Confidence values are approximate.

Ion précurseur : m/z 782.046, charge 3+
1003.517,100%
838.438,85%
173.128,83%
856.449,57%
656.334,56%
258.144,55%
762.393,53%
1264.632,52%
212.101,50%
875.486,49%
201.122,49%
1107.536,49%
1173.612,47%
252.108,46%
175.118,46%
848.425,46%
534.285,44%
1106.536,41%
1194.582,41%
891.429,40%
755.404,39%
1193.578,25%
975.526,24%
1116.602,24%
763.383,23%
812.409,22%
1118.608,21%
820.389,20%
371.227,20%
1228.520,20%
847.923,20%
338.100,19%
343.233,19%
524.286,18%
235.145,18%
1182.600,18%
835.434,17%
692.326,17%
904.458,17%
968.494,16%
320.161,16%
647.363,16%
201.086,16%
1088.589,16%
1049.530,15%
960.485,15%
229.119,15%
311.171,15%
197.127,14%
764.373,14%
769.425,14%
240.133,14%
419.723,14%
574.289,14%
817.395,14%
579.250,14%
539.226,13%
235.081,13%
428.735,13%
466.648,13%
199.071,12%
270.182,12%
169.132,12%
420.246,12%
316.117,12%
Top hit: RLAAEDVTFIGPDTHAIQAM[Oxidation]GD
Posterior probability: 0.99
Modified residues: oxidation on M20
Formula: C100H158N28O35S
Explained intensity: 33%
Cleavages seen: 11 of 21
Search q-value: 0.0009
Source protein: Propionyl-CoA carboxylase alpha chain, mitochondrial (Pcca, Q91ZA3)
Residues: 151-172
Observed mass: 2343.116 Da
Termini: one end was not made by the enzyme
Residues the ladder does not order: R1-D6, P12-H15, M20-D22
Peak labels:
b6-NH3^2+	320.16
y3	338.10
b8-H2O^2+	419.72
b8^2+	428.74
b5-NH3	524.29
b6	656.33
b7	755.40
b15^2+	812.41
b8-H2O	838.44
b16^2+	847.92
b8	856.45
b17^2+	904.46
b18^2+	968.49
a9	975.53
b9	1003.52
b10	1116.60
b11	1173.61
y12	1228.52

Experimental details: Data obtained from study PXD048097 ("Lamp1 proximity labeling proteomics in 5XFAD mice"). Derived from Mus musculus. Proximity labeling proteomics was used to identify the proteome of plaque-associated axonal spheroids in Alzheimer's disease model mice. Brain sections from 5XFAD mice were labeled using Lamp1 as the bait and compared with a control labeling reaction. The digesting enzyme was trypsin. Fragmentation was carried out by HCD, with Q Exactive as the instrument.